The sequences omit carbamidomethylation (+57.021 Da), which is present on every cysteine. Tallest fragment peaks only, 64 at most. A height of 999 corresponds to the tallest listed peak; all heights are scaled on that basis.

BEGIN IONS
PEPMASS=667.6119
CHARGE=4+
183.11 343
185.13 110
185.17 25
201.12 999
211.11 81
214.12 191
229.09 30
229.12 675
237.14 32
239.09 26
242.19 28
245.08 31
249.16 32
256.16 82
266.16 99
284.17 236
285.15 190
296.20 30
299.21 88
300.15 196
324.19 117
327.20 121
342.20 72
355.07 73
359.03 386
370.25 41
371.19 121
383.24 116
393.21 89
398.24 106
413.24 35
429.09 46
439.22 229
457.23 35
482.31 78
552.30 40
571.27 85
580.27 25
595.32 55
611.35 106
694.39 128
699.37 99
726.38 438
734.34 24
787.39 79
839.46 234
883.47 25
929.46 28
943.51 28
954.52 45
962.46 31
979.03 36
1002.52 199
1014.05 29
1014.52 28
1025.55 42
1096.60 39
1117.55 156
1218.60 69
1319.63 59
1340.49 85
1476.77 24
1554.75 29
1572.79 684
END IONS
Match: EVLDIAAAAIKPGVTTDYIDEVVHK 0.99
Molecular formula: C120H195N29O39
Calculated monoisotopic mass: 2666.4167 Da
Measured neutral mass: 2666.418 Da
Order taken from the database: E1-V2, I5-A6, A7-K11, P12-V14, H24-K25
Marked peaks: int IA = 185.13, a_2 = 201.12, b_2-H2O = 211.11, int AAA = 214.12, b_2 = 229.12, int VH = 237.14, int IK = 242.19, int DE = 245.08, int IAA = 256.16, y_2-H2O = 266.16, y_2 = 284.17, int AAAA = 285.15, int DIA = 300.15, b_3-H2O = 324.19, int IAAA = 327.20, b_3 = 342.20, int DIAA = 371.19, y_3 = 383.24, int LDIA = 413.24, b_4-H2O = 439.22, b_4 = 457.23, y_4 = 482.31, b_5-H2O = 552.30, int PGVTTD = 571.27, y_5 = 611.35, y_6 = 726.38, y_7 = 839.46, y_8 = 1002.52, y_19++ = 1014.05, y_9 = 1117.55, y_10 = 1218.60, y_11 = 1319.63, y_14 = 1572.79

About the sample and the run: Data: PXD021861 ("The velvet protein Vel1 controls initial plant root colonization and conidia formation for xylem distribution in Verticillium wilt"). Organism of origin: Verticillium dahliae JR2. Sample details: strain: JR2; material: mycelium; medium: potato dextrose medium; time: 72 h growth; extract: GFP-Trap affinity pull-down. Cleavage enzyme: trypsin. The measurements were made on Q Exactive HF. Processing: isotope clusters collapsed and converted to charge 1; other peaks left as measured.